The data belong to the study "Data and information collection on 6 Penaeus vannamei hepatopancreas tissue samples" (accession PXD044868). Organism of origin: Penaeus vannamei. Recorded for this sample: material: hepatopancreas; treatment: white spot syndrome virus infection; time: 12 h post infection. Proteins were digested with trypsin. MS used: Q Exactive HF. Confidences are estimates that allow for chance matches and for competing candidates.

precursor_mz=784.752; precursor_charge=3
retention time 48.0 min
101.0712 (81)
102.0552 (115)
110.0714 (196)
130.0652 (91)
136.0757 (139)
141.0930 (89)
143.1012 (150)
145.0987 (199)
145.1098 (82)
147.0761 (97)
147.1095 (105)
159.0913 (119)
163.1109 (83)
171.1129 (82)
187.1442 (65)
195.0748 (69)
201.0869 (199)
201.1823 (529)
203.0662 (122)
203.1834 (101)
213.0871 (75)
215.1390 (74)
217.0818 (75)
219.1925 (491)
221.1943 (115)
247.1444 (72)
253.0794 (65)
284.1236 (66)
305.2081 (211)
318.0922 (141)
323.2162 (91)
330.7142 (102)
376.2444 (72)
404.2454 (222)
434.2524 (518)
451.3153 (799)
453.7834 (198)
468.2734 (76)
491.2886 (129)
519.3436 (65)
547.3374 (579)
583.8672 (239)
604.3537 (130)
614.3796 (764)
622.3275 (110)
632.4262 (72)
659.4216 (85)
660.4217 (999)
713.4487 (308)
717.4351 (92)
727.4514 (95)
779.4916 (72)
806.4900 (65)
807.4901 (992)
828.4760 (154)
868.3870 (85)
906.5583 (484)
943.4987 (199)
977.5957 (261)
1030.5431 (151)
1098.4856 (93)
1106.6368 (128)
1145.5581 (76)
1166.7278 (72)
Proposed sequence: (+304.21)-EIIFVAETDSN(+0.98)DVYK(+304.21)
Certainty: very high
Formula: C92[13C]14H166N22[15N]2O35 | Calculated mass: 2351.2358 Da | Bond coverage: 13 of 14 | From protein: Dolichyl-diphosphooligosaccharide--protein glycosyltransferase subunit 2 (C7M84_014726, A0A3R7QH39) | Species: Penaeus vannamei | Order not shown by the fragments: D9-S10
Fragment assignments: 102.0552 = Imm-E | 136.0757 = Imm-Y | 171.1129 = VA internal | 201.0869 = AE internal | 203.0662 = DS internal | 217.0818 = TD internal | 247.1444 = FV internal | 318.0922 = DSN(+0.98) internal | 434.2524 = b1 | 451.3153 = y1 | 519.3436 = a2 | 547.3374 = b2 | 614.3796 = y2 | 632.4262 = a3 | 660.4217 = b3 | 713.4487 = y3 | 779.4916 = a4 | 807.4901 = b4 | 828.4760 = y4 | 906.5583 = b5 | 943.4987 = y5 | 977.5957 = b6 | 1106.6368 = b7 | 1145.5581 = y7